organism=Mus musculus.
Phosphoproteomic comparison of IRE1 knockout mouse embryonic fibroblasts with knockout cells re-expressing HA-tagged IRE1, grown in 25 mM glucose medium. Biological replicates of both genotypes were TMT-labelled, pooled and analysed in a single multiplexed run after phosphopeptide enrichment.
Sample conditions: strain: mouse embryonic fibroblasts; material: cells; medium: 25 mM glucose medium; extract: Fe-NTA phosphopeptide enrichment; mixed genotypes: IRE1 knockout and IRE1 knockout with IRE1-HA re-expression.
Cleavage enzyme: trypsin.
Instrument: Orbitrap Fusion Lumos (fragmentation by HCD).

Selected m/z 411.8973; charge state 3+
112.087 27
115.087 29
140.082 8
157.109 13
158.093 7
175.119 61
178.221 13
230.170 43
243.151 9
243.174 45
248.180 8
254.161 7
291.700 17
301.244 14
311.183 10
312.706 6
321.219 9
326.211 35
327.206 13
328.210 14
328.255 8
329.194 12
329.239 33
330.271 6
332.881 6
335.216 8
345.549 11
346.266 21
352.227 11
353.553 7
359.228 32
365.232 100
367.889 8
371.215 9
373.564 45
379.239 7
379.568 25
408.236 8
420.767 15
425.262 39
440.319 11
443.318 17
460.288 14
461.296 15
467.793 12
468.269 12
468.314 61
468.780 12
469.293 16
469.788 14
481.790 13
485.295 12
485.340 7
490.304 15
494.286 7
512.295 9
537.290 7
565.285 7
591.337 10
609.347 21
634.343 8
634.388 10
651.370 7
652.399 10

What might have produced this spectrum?
[TMT6plex]-VRPS[Phospho]PGRR (99%)

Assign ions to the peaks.
175.12	y1
468.31	b2-NH3
243.17	b2++
230.17	intact tag
326.21	b4-H3PO4++
329.24	b1
112.09	imm(R-NH3)
291.70	b3++
301.24	a1
157.11	y1-H2O
468.27	y4-NH3
485.30	y4
311.18	int(PGR)
371.22	y3-NH3
243.15	y4++
651.37	y6-H3PO4
158.09	y1-NH3
485.34	b2
379.24	prec-H3PO4+++